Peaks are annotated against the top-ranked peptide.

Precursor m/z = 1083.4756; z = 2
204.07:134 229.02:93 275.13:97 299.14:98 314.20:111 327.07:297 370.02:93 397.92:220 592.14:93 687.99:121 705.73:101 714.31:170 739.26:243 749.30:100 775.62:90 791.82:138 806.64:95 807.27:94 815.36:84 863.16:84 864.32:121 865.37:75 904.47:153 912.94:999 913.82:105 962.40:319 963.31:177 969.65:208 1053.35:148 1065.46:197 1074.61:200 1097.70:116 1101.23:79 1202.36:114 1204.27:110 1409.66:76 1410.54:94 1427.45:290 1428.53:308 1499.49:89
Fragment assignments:
y2	204.07
b2	229.02
y3	275.13
a3	314.20
y6	592.14
y14^2+	714.31
b7	739.26
y16^2+	807.27
y17^2+	864.32
y18^2+	912.94
y10	962.40
y10 13C	963.31
y19^2+	969.65
y11	1065.46
precursor-H2O^2+	1074.61
b10	1101.23
y12	1202.36
b11	1204.27
y14-H2O	1409.66
y14-NH3	1410.54
y14	1427.45
y14 13C	1428.53
Potential peptides:
1. [+42.0106]-ADIPDNAPQHCPGTDSTEAGK - 99%
Theoretical neutral mass: 2164.9331 Da
Explained intensity: 66%
Measured neutral mass: 2164.937 Da

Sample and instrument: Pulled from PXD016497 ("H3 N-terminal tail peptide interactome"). The sample material stems from Xenopus laevis. Sample conditions: material: egg extract; extract: biotinylated H3.3 N-terminal tail peptide pull-down, streptavidin beads. Digestion protease: trypsin. Setup: Orbitrap Fusion, HCD. Fragment tolerance: 0.5 m/z.